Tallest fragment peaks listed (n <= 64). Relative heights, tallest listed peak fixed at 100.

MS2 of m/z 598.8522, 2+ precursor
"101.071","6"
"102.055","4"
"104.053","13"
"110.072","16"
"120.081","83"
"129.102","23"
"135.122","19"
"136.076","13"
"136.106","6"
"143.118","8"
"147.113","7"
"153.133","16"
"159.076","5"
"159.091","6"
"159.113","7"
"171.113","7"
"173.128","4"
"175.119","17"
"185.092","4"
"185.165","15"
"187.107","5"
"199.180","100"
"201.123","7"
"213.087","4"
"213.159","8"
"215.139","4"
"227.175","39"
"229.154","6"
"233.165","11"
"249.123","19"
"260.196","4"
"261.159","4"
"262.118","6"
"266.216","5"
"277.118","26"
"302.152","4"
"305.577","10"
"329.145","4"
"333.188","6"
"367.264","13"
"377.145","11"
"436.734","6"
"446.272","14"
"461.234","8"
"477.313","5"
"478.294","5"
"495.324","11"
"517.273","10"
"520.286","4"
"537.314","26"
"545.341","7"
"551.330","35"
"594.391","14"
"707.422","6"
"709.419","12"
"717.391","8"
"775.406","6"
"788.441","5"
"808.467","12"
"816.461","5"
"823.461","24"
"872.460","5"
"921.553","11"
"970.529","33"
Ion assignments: y1 = 153.133, y2 = 266.216, y3 = 367.264, y4 = 495.324, y5 = 594.391, y6 = 709.419, y7 = 823.461, y8 = 970.529, b2 = 227.175, y1-H2O = 135.122, y1-NH3 = 136.106, y4-H2O = 477.313, y4-NH3 = 478.294, a2 = 199.180, int(TL) = 215.139, int(LF-CO) = 233.165, int(LF) = 261.159, int(FN) = 262.118, int(NDV) = 329.145, int(FND) = 377.145, imm(Q) = 101.071, imm(F) = 120.081
Putative peptide: LLFNDVQTLK(+6) (0.99)
Modified residues: a heavy SILAC label on K10 | Elemental formula: C49[13C]6H91N13O16 | Bond coverage: 8 of 9 | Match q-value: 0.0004 | Taxon: Mus musculus | Neutral mass: 1195.690 Da | Residues the ladder does not order: none

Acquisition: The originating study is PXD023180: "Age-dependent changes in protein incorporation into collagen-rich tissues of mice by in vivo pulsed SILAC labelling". Origin (species): Mus musculus. Sample details: treatment: pulsed SILAC heavy lysine diet. Digestion protease: trypsin. Precursors were fragmented using HCD.